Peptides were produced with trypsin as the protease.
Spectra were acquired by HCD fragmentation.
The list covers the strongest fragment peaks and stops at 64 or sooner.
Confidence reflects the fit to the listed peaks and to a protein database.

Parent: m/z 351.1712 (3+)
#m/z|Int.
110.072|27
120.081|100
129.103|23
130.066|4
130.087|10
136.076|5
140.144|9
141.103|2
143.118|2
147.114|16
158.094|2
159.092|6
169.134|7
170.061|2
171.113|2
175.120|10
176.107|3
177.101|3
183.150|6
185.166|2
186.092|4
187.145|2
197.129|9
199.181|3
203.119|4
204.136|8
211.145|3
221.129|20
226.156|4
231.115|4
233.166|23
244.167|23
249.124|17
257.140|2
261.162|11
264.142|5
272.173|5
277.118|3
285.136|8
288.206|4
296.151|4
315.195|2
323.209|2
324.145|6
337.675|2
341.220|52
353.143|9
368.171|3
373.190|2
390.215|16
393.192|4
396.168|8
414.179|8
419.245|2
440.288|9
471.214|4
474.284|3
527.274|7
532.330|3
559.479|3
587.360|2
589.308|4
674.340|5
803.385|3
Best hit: TFEFHWGK (confident, 99%)
Chemical formula: C52H66N12O12; Theoretical neutral mass: 1050.4923 Da; Stretches of unproven order: T1-F2
Ion assignments: 147.114 y1 | 204.136 y2 | 390.215 y3 | 527.274 y4 | 264.142 y4^2+ | 674.340 y5 | 337.675 y5^2+ | 803.385 y6 | 249.124 b2 | 129.103 y1-18 | 130.087 y1-17 | 373.190 y3-17 | 393.192 y6-18^2+ | 231.115 b2-18 | 221.129 a2 | 257.140 int FH-28 | 277.118 int FE | 285.136 int FH | 296.151 int HW-28 | 324.145 int HW | 396.168 int EFH-18 | 414.179 int EFH | 471.214 int FHW | 110.072 Imm-H | 120.081 Imm-F | 159.092 Imm-W